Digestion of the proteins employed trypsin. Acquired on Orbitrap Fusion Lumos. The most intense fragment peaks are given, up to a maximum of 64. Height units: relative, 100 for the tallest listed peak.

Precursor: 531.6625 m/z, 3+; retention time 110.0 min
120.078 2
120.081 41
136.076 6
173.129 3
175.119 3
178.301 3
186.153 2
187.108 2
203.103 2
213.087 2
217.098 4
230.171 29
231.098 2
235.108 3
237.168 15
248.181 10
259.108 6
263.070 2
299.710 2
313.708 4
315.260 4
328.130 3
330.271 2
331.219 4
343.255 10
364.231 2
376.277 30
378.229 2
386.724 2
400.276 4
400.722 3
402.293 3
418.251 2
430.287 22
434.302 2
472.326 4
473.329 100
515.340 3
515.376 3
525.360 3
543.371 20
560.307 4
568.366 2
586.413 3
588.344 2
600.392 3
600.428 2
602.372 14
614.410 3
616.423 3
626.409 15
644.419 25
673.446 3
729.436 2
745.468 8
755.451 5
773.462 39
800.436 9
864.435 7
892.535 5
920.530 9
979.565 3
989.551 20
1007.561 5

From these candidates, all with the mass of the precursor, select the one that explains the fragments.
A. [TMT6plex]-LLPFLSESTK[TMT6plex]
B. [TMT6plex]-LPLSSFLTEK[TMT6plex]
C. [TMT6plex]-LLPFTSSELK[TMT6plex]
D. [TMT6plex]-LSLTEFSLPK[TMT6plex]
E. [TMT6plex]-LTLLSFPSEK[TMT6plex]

D, [TMT6plex]-LSLTEFSLPK[TMT6plex].

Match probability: 0.99
Interpreted peaks: 473.329 is y(2) | 120.081 is imm. F | 773.462 is b(5) | 376.277 is y(1) | 230.171 is cleaved tag | 644.419 is b(4) | 430.287 is b(2) | 989.551 is b(7)-H2O | 543.371 is b(3) | 237.168 is y(2)++ | 626.409 is b(4)-H2O | 343.255 is b(1) | 920.530 is b(6) | 745.468 is a(5) | 892.535 is a(6) | 755.451 is b(5)-H2O | 1007.561 is b(7) | 217.098 is int. FS-H2O | 315.260 is a(1) | 673.446 is y(4) | 235.108 is int. FS | 515.376 is a(3) | 402.293 is a(2) | 616.423 is a(4) | 979.565 is a(7) | 525.360 is b(3)-H2O | 586.413 is y(3) | 213.087 is int. TE-H2O | 203.103 is int. TE-CO | 231.098 is int. TE